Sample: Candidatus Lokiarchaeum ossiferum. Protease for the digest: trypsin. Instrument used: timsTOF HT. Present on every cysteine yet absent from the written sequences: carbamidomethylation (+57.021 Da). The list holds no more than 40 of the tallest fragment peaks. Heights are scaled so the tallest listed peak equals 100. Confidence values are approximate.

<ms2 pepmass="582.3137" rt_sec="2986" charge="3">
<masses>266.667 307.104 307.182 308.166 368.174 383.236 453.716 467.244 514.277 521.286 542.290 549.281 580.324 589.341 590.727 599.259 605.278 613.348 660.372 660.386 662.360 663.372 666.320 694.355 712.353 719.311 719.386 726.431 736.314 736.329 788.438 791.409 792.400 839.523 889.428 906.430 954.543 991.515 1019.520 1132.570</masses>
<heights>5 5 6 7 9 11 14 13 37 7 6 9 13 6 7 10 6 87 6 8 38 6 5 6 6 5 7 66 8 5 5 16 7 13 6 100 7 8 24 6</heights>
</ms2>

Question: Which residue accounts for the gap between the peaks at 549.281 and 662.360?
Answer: The two peaks differ by 113.079; this matches leucine or isoleucine (L/I), residue mass 113.084.

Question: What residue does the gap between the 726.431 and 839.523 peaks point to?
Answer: Delta = 113.092; match: leucine or isoleucine (L/I) (residue mass 113.084).

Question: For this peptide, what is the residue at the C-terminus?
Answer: Lysine [K].

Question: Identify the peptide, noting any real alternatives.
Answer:
1) GLHPSGLEDILVMHVK - 99%

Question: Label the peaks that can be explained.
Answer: 307.182: y5++, 308.166: b3, 368.174: int VMH, 383.236: y3, 453.716: b9++, 467.244: int VMHV, 514.277: y4, 542.290: y9++, 549.281: b6, 613.348: y5, 662.360: b7, 719.386: y13++, 726.431: y6, 791.409: b8, 839.523: y7, 906.430: b9, 954.543: y8, 991.515: a10, 1019.520: b10

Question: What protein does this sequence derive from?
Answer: Large ribosomal subunit protein eL32 (NEF87_003551, A0ABY6HXH2), residues 74 to 89.

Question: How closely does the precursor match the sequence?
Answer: Theory gives m/z 582.3187; the error is then -8.5 ppm.

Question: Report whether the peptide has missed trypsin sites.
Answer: The peptide contains none.

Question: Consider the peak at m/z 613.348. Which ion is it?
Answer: The peak at m/z 613.348 belongs to y5, i.e. the last 5 residues (VMHVK), charge 1+.